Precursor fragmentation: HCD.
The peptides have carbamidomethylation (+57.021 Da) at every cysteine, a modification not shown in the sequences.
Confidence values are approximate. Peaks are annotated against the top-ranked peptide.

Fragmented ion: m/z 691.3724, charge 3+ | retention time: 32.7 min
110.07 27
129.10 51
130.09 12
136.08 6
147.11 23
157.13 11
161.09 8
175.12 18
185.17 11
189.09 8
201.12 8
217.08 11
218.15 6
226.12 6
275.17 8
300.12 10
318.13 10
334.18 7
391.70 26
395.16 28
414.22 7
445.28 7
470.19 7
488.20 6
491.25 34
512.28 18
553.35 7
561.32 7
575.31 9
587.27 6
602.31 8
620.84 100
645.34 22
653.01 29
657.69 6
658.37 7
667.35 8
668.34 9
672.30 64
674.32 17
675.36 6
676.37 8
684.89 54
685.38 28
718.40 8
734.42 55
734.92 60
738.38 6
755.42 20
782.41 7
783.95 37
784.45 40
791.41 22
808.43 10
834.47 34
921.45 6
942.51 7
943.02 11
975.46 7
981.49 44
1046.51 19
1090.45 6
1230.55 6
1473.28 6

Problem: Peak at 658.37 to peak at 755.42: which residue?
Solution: Gap of 97.05 observed, consistent with residue mass 97.05 for proline (P).

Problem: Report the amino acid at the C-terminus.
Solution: Residue: arginine (R).

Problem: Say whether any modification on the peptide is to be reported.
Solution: Negative.

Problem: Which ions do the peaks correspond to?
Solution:
| m/z | ion |
|---|---|
| 161.09 | a2 |
| 175.12 | y1 |
| 189.09 | b2 |
| 300.12 | int. SET-H2O |
| 318.13 | int. SET |
| 488.20 | b5-H2O |
| 587.27 | b6-H2O |
| 620.84 | y11^2 |
| 657.69 | y18^3 |
| 658.37 | y6 |
| 676.37 | y12-NH3^2 |
| 684.89 | y12^2 |
| 734.42 | y13^2 |
| 734.92 | y13^2 iso1 |
| 755.42 | y7 |
| 783.95 | y14^2 |
| 784.45 | y14^2 iso1 |
| 834.47 | y15^2 |
| 942.51 | y17^2 |

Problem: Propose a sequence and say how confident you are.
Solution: TSSETVVKPMTRPQAVNAR
Confidence: 0.98